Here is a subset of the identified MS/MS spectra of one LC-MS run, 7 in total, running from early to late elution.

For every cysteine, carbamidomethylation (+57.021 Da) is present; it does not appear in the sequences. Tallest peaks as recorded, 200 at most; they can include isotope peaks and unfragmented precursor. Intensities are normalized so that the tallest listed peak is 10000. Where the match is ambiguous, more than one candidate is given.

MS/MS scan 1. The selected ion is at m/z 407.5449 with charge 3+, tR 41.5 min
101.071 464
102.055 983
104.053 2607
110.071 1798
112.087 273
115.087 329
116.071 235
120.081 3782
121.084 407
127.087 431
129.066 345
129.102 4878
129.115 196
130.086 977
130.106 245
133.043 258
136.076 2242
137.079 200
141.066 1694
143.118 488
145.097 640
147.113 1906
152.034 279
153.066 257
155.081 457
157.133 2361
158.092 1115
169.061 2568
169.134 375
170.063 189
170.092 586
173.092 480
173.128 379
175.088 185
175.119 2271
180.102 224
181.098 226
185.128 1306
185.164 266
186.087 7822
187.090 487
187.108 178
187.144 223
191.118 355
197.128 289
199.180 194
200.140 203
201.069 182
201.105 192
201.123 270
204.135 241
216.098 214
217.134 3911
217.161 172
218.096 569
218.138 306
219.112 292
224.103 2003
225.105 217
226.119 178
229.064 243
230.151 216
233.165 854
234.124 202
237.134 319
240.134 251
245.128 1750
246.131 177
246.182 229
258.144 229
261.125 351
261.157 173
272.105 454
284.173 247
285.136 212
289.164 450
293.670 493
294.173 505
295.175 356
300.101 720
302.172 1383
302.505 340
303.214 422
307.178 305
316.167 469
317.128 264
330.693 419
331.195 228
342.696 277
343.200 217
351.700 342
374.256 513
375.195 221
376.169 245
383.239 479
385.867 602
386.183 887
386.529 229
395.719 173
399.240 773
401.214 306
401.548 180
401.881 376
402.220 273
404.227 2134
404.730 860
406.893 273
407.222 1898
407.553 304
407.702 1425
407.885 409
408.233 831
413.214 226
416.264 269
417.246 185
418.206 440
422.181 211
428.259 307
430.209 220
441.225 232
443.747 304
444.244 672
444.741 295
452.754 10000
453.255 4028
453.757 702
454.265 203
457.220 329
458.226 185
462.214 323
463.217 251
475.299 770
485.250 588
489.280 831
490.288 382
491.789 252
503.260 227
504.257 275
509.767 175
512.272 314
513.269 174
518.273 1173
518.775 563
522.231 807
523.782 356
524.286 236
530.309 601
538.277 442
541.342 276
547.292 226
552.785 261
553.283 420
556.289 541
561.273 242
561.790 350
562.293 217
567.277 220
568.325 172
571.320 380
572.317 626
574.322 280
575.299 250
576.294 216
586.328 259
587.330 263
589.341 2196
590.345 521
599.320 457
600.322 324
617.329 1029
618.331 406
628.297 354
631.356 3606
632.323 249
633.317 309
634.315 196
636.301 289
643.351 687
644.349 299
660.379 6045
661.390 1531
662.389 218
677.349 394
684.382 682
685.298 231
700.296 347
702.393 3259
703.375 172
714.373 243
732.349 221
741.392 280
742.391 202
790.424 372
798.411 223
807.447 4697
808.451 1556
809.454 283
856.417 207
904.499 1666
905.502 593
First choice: ANMPFANTAKR
Reliability: 0.99
Not ruled out: none close
Chemical formula: C52H85N17O15S
Cleavages seen: 9 of 10
Neutral mass: 1219.613 Da
Peak annotations:
ion	m/z
immonium M	104.05
immonium R-NH3	112.09
immonium F	120.08
immonium F 13C	121.08
immonium R	129.12
int(TA-CO)	145.10
int(TA-H2O)	155.08
a2	158.09
b2-NH3	169.06
b2-NH3 13C	170.06
int(TA)	173.09
y1	175.12
b2	186.09
b2 13C	187.09
int(FA-CO)	191.12
int(AK)	200.14
int(NT)	216.10
int(PF-CO)	217.13
int(PF-CO) 13C	218.14
int(FA)	219.11
int(PF)	245.13
int(PF) 13C	246.13
b3-NH3	300.10
y8 3+	302.17
y8 3+ 13C	302.51
y2	303.21
int(PFA)	316.17
b3	317.13
y6 2+	330.69
y6 2+ 13C	331.20
int(MPF)	376.17
y7 2+	404.23
y7 2+ 13C	404.73
int(PFAN)	430.21
y8-H2O 2+	443.75
y8-NH3 2+	444.24
y8 2+	452.75
y8 2+ 13C	453.26
y8 2+ 13C2	453.76
y4	475.30
y9 2+	518.27
y9 2+ 13C	518.78
y5-NH3	572.32
y10 2+	575.30
y5	589.34
y5 13C	590.35
y6-NH3	643.35
y6-NH3 13C	644.35
y6	660.38
y7-NH3	790.42
y7	807.45
y7 13C	808.45
y7 13C2	809.45
y8	904.50
y8 13C	905.50
Probably co-isolated: LATFHVK [z=2] - y1 147.11, b2 185.13, y2 246.18, y3 383.24, y4 530.31, y5 631.36, y6 702.39

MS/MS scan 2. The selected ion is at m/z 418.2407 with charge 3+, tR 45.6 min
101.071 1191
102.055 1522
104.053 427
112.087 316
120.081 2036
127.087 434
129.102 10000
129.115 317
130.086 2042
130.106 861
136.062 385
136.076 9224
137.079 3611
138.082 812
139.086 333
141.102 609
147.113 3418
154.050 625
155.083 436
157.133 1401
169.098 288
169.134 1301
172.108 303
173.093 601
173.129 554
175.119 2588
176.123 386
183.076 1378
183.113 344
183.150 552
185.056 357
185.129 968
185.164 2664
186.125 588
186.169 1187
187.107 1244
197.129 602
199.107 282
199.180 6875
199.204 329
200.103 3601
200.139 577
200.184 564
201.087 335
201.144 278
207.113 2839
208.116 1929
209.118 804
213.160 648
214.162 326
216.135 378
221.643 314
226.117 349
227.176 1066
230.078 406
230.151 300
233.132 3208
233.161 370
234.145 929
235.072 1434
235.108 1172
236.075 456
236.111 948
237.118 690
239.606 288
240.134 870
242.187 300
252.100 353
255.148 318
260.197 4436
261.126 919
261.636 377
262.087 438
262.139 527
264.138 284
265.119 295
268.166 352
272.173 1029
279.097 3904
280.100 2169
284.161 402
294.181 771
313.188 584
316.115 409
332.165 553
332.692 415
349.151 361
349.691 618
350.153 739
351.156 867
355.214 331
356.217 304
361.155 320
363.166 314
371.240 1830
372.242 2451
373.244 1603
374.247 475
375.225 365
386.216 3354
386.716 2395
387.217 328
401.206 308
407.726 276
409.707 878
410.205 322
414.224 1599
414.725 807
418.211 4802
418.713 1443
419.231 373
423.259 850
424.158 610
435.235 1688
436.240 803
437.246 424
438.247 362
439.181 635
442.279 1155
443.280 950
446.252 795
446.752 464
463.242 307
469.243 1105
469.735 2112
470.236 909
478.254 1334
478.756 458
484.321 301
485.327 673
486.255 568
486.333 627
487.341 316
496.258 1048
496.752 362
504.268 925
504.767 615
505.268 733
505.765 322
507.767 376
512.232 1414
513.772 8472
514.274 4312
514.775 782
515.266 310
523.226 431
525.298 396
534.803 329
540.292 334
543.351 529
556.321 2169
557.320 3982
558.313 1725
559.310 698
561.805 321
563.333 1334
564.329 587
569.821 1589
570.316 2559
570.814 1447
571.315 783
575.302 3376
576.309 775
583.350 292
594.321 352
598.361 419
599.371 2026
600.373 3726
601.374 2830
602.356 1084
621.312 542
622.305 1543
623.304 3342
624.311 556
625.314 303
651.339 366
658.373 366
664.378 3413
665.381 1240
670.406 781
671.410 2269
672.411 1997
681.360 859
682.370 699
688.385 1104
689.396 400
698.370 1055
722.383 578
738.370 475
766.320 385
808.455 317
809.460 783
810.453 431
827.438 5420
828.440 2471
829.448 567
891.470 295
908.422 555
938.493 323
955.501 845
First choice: LIAQYTKYPR
Reliability: 0.99
Not ruled out: none close
Chemical formula: C59H93N15O15
Cleavages seen: 9 of 9
Protein: TonB family protein (DWX27_14185, A0A3E4IDD5)
Neutral mass: 1251.700 Da
Peak annotations:
ion	m/z
immonium Q	101.07
immonium R-NH3	112.09
immonium R	129.12
immonium Y	136.08
y1	175.12
y1 13C	176.12
a2	199.18
b2	227.18
y2-NH3	255.15
y2	272.17
int(IAQ)	313.19
y5 2+	332.69
int(AQY)	363.17
y6 2+	414.22
y6 2+ 13C	414.73
y3	435.24
y3 13C	436.24
y3 13C2	437.25
y7-H2O 2+	469.24
y7-NH3 2+	469.74
y7-NH3 2+ 13C	470.24
y7 2+	478.25
y7 2+ 13C	478.76
y8 2+	513.77
y8 2+ 13C	514.27
y8 2+ 13C2	514.78
y9-NH3 2+	561.81
y4	563.33
y9 2+	570.32
y9 2+ 13C	570.81
y9 2+ 13C2	571.32
y5	664.38
y5 13C	665.38
y6	827.44
y6 13C	828.44
y6 13C2	829.45
y7	955.50
Probably co-isolated: M[+15.9949]LAEDLK [z=2] - y1 147.11, y2 260.20, b2 261.13, b3 332.17, y3 375.23, y4 504.27, y5 575.30, y6 688.39

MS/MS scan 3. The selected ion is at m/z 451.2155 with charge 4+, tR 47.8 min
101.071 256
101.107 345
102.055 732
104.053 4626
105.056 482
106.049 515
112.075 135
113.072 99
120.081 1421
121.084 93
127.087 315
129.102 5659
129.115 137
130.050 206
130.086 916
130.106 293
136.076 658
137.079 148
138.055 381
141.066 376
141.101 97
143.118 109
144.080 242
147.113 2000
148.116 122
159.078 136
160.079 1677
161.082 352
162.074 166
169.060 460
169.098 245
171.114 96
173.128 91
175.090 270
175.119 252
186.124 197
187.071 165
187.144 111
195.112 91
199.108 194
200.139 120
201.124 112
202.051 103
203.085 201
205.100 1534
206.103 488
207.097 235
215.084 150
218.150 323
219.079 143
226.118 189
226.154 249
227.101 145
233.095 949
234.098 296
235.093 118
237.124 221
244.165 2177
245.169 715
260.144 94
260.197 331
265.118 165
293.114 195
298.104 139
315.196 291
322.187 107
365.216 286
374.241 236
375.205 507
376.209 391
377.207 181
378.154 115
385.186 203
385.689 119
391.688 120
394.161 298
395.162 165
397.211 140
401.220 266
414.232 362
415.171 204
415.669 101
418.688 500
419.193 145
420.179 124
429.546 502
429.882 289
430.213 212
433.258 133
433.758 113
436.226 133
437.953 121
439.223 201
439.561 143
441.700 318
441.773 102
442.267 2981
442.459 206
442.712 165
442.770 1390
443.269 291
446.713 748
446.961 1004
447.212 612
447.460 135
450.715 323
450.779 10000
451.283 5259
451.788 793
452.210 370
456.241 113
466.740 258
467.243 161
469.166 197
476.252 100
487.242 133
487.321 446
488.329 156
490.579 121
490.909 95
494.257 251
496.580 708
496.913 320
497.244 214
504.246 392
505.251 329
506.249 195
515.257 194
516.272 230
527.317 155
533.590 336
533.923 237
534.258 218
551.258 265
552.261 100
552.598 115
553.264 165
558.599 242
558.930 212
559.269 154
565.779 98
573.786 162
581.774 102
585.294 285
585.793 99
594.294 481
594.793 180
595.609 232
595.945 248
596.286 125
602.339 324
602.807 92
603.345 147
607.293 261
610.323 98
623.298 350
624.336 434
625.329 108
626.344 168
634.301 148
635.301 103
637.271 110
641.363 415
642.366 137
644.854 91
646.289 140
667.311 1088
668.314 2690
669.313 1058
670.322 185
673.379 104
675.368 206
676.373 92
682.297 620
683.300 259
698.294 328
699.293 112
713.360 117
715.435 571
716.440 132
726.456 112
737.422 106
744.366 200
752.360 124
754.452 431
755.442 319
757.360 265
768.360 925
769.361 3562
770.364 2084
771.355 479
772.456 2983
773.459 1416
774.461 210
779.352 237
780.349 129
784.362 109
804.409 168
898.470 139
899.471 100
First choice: QGEGDKGTMKFEEFAK
Reliability: 0.99
Not ruled out: none close
Chemical formula: C78H120N20O27S
Cleavages seen: 12 of 15
Neutral mass: 1800.833 Da
Peak annotations:
ion	m/z
a1	101.07
immonium K	101.11
immonium E	102.06
immonium M	104.05
immonium M 13C	105.06
immonium F	120.08
immonium F 13C	121.08
y1-H2O	129.10
y1-NH3	130.09
y1	147.11
y1 13C	148.12
b2-NH3	169.06
y2-H2O	200.14
y2-NH3	201.12
y2	218.15
b3-NH3	298.10
y3	365.22
y11 3+	439.22
y11 3+ 13C	439.56
parent-H2O 4+	446.71
parent-NH3 4+	446.96
parent-NH3 4+ 13C	447.21
parent-NH3 4+ 13C2	447.46
b5-H2O	469.17
y4-H2O	476.25
y4	494.26
y13 3+	496.58
y13 3+ 13C	496.91
y13 3+ 13C2	497.24
y8 2+	515.26
int(KFEE)	534.26
y15 3+	558.60
y15 3+ 13C	558.93
y15 3+ 13C2	559.27
y9 2+	565.78
b11-NH3 2+	581.77
y10-H2O 2+	585.29
y10-H2O 2+ 13C	585.79
y10 2+	594.29
y10 2+ 13C	594.79
y5	623.30
b12-NH3 2+	646.29
y13 2+	744.37
y6-H2O	752.36
y7	898.47
y7 13C	899.47
Probably co-isolated: KGLDINLK [z=2] - b2 186.12, y2 260.20, y3 374.24, b4 414.23, y4 487.32, b5 527.32, b6 641.36, y6 715.44, y7 772.46

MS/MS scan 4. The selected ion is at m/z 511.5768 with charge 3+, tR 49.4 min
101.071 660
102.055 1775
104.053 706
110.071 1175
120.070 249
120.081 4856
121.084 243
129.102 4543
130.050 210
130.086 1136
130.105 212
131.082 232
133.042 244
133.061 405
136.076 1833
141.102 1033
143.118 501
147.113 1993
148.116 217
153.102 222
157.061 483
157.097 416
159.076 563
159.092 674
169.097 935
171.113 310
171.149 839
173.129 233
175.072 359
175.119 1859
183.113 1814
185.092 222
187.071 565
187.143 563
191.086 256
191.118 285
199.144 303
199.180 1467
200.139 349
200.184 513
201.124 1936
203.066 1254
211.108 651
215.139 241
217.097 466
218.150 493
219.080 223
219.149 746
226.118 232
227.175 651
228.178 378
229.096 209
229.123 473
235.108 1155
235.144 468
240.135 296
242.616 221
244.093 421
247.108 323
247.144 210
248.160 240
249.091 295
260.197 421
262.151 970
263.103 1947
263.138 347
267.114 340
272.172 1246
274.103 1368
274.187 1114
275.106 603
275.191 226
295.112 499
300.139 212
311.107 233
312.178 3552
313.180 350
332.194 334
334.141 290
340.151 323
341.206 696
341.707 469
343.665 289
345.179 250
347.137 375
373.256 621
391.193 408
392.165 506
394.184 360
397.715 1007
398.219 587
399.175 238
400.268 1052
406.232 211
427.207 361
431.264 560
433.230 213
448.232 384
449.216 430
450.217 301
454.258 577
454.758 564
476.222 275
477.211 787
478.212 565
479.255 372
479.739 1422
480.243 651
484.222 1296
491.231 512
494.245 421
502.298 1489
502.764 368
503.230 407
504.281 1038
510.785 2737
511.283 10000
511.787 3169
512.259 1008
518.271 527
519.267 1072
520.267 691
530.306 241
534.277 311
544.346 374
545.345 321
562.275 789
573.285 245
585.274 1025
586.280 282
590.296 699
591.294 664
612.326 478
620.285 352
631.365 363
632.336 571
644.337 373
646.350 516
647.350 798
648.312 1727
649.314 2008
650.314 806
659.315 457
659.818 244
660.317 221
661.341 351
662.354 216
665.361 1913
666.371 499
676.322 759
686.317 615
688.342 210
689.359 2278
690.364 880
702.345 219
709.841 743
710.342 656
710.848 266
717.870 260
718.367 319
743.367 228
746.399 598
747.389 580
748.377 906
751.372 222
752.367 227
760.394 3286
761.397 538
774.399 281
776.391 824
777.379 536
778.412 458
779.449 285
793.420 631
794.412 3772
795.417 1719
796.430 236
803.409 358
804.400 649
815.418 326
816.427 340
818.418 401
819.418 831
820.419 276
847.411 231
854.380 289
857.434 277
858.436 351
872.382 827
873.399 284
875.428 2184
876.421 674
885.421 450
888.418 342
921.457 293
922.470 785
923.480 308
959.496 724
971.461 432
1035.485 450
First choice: APMYVVGETTGDHR
Reliability: 0.99
Not ruled out: none close
Chemical formula: C65H101N19O22S
Cleavages seen: 11 of 13
Neutral mass: 1531.709 Da
Peak annotations:
ion	m/z
immonium E	102.06
immonium M	104.05
immonium H	110.07
immonium Y	136.08
a2	141.10
b2	169.10
y1	175.12
y4 2+	242.62
b3	300.14
y2	312.18
y2 13C	313.18
y6 2+	343.67
y7-H2O 2+	399.18
y3	427.21
y4	484.22
a5	534.28
b5	562.28
y5	585.27
y5 13C	586.28
b6	661.34
y6	686.32
a7	690.36
b7	718.37
b8	847.41
y8-H2O	854.38
y8	872.38
y9	971.46
Probably co-isolated: FDAGQLESR [z=2] - y2 262.15, b2 263.10, b3 334.14, y3 391.19, y4 504.28, y5 632.34, y6 689.36, y7 760.39, y8 875.43

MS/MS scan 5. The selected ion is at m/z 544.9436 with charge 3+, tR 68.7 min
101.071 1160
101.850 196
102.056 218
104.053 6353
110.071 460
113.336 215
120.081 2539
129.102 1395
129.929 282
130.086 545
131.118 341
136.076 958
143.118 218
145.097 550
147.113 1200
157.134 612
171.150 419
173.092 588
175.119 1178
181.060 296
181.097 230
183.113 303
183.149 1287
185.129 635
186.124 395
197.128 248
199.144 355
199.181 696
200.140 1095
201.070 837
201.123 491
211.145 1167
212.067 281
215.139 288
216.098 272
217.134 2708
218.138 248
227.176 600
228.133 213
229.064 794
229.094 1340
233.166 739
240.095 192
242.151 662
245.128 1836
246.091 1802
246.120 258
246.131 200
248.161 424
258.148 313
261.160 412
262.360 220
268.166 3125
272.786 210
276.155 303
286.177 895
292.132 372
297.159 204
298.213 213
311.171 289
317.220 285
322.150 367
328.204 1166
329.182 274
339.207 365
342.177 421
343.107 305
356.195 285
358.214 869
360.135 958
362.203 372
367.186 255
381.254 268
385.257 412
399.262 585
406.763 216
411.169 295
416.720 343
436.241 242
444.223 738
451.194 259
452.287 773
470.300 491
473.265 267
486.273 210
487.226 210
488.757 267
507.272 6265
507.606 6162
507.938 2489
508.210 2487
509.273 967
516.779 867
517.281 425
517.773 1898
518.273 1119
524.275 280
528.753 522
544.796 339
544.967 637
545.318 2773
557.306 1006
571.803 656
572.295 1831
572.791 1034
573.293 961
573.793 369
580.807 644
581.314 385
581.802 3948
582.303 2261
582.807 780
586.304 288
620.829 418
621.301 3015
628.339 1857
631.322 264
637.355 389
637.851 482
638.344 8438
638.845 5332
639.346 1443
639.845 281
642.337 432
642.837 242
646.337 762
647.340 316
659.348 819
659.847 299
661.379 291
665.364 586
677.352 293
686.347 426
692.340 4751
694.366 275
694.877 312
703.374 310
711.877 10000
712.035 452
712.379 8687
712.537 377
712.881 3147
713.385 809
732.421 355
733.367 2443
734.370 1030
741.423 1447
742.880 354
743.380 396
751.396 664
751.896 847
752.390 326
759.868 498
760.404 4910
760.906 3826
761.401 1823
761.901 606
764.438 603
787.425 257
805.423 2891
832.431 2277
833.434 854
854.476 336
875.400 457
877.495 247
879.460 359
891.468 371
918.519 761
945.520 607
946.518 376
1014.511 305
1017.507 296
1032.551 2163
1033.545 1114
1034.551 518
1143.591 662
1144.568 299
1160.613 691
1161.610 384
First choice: MNNLQSIVSHFNTK
Reliability: 0.99
Not ruled out: none close
Chemical formula: C70H113N21O22S
Cleavages seen: 13 of 13
Neutral mass: 1631.809 Da
Peak annotations:
ion	m/z
immonium Q	101.07
immonium M	104.05
immonium H	110.07
immonium F	120.08
y1-H2O	129.10
y1-NH3	130.09
y1	147.11
y3-NH3 2+	173.09
b2-NH3	229.06
b2	246.09
y2	248.16
int(LQS-H2O)	311.17
int(LQS)	329.18
int(NNL)	342.18
b3-NH3	343.11
int(NLQ)	356.20
b3	360.14
y3	362.20
y6 2+	367.19
y7 2+	416.72
y8 2+	473.27
y4	509.27
y9 2+	516.78
y9 2+ 13C	517.28
y10-H2O 2+	571.80
y10-NH3 2+	572.30
y10-NH3 2+ 13C	572.79
y10-NH3 2+ 13C2	573.29
y10-NH3 2+ 13C3	573.79
y10 2+	580.81
y10 2+ 13C	581.31
y11-H2O 2+	628.34
y11 2+	637.36
y11 2+ 13C	637.85
y5	646.34
y5 13C	647.34
y12 2+	694.37
y6	733.37
y6 13C	734.37
y13-NH3 2+	742.88
y13-NH3 2+ 13C	743.38
y13 2+	751.40
y13 2+ 13C	751.90
y7	832.43
y7 13C	833.43
y8	945.52
y8 13C	946.52
y9	1032.55
y9 13C	1033.55
y9 13C2	1034.55
y10-NH3	1143.59
y10	1160.61
y10 13C	1161.61
Probably co-isolated: ATILALGEM[+15.9949]R [z=2] - y1 175.12, b3 286.18, b4 399.26, b5 470.30, y5 621.30, y6 692.34, y7 805.42

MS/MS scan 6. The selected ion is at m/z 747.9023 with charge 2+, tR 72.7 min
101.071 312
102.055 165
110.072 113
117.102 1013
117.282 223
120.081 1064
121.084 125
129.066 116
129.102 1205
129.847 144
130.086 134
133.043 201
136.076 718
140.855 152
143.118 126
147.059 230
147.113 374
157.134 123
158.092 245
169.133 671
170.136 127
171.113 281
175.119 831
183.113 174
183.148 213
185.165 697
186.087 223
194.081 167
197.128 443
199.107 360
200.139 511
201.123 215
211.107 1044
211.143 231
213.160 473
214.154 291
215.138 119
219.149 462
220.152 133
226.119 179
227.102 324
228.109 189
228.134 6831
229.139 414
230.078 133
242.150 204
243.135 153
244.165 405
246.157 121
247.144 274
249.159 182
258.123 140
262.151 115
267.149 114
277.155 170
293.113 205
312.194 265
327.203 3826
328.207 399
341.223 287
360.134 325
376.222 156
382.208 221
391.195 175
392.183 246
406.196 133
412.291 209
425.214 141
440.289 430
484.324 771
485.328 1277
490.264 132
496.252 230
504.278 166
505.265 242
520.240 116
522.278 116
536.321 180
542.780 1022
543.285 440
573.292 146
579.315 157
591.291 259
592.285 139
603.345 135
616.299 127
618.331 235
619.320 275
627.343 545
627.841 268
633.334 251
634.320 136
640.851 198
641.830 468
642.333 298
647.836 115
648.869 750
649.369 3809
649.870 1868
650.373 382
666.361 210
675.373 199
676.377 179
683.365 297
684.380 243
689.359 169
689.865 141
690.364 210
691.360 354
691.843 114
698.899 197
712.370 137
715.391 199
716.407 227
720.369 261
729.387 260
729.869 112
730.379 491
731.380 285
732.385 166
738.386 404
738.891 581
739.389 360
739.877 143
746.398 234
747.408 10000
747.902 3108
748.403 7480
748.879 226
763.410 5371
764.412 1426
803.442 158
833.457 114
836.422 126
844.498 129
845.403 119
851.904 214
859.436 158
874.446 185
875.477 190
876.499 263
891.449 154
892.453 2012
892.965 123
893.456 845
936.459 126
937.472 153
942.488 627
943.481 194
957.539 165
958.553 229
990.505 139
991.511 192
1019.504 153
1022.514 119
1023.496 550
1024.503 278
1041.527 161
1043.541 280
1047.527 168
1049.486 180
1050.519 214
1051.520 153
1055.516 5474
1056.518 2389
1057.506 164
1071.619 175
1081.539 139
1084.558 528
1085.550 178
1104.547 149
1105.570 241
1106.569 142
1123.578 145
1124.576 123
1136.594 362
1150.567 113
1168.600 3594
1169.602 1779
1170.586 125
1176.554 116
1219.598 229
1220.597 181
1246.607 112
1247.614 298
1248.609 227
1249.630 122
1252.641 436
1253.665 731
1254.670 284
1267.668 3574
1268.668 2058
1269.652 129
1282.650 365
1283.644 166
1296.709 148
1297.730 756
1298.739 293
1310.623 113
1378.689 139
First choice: VQVIYEPGLAYSR
Reliability: 0.99
Not ruled out: none close
Chemical formula: C69H107N17O20
Cleavages seen: 10 of 12
Neutral mass: 1493.790 Da
Peak annotations:
ion	m/z
immonium Q	101.07
immonium E	102.06
immonium Y	136.08
int(GL-CO)	143.12
y1-NH3	158.09
int(GL)	171.11
y1	175.12
int(VI-CO)	185.17
int(EP-CO)	199.11
a2	200.14
b2-NH3	211.11
int(VI)	213.16
int(EP)	227.10
b2	228.13
b2 13C	229.14
int(GLA)	242.15
int(IY-CO)	249.16
y2	262.15
int(IY)	277.16
int(YE)	293.11
b3	327.20
b3 13C	328.21
int(VIY)	376.22
y7 2+	382.21
int(IYE)	406.20
a4	412.29
y3	425.21
b4	440.29
y4	496.25
int(QVIY)	504.28
int(VIYE)	505.27
b5	603.35
y6	666.36
y12-H2O 2+	689.36
y12-H2O 2+ 13C	689.87
y12-H2O 2+ 13C2	690.36
parent-H2O 2+	738.89
parent-H2O 2+ 13C	739.39
parent 2+	747.90
y7	763.41
y7 13C	764.41
y8-H2O	874.45
y8	892.45
y8 13C	893.46
y9	1055.52
y9 13C	1056.52
y10	1168.60
y10 13C	1169.60
y11	1267.67
y11 13C	1268.67
y12-NH3	1378.69

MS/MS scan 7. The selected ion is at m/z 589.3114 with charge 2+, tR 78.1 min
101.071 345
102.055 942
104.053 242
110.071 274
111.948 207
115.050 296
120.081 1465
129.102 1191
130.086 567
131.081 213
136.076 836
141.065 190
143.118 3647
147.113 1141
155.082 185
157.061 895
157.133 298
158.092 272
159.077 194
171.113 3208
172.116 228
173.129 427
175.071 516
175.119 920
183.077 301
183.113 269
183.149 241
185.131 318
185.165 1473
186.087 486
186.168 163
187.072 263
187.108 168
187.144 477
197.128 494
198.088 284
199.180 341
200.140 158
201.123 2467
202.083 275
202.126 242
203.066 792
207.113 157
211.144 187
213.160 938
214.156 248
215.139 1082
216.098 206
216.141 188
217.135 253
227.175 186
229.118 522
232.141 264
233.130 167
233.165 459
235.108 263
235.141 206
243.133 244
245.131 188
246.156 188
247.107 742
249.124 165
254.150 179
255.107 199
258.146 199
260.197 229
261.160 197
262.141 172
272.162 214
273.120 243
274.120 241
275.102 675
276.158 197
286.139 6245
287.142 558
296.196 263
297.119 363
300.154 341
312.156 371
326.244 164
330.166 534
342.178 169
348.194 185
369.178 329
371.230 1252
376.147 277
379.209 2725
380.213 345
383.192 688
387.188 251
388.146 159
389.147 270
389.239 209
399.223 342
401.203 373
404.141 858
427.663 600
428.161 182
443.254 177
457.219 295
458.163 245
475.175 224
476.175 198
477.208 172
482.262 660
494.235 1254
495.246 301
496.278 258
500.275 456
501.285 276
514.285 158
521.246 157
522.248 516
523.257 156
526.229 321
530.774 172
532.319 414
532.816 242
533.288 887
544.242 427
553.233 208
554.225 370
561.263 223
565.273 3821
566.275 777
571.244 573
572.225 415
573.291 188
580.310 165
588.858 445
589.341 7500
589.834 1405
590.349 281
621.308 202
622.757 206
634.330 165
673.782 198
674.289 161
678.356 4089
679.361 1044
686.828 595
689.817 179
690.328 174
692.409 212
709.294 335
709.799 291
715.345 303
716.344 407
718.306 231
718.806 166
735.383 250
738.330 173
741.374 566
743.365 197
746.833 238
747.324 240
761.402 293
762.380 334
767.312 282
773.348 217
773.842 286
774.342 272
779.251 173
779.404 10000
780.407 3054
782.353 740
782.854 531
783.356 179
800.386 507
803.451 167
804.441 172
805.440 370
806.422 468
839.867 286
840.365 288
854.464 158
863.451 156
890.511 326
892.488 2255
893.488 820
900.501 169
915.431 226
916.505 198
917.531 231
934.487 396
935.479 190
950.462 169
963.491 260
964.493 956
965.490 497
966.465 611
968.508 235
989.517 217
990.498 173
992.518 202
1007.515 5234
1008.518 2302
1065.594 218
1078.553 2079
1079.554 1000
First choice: VADITLADFGR
Reliability: 0.90
Not ruled out: none close
Chemical formula: C52H84N14O17
Cleavages seen: 10 of 10
Neutral mass: 1176.608 Da
Peak annotations:
ion	m/z
immonium F	120.08
a2	143.12
y1-NH3	158.09
int(AD-CO)	159.08
b2	171.11
b2 13C	172.12
y1	175.12
int(AD)	187.07
int(IT-CO)	187.14
int(IT-H2O)	197.13
int(DI-CO)	201.12
int(DI-CO) 13C	202.13
int(IT)	215.14
int(IT) 13C	216.14
int(DI)	229.12
y2	232.14
a3	258.15
b3	286.14
b3 13C	287.14
int(ADI)	300.15
int(DIT-H2O)	312.16
int(DIT)	330.17
a4	371.23
y3	379.21
y3 13C	380.21
b4	399.22
int(ADIT)	401.20
y4-NH3	477.21
b5-H2O	482.26
y4	494.24
b5	500.28
y10-H2O 2+	530.77
y5	565.27
y5 13C	566.28
parent-H2O 2+	580.31
y6	678.36
y6 13C	679.36
y7-NH3	762.38
y7	779.40
y7 13C	780.41
y8	892.49
y8 13C	893.49
y9	1007.52
y9 13C	1008.52
y10	1078.55
y10 13C	1079.55

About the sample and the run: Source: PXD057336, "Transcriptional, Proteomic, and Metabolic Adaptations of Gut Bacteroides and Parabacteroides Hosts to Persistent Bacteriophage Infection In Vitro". The protease used was trypsin. Fragment spectra were generated by HCD and measured on Orbitrap Exploris 480.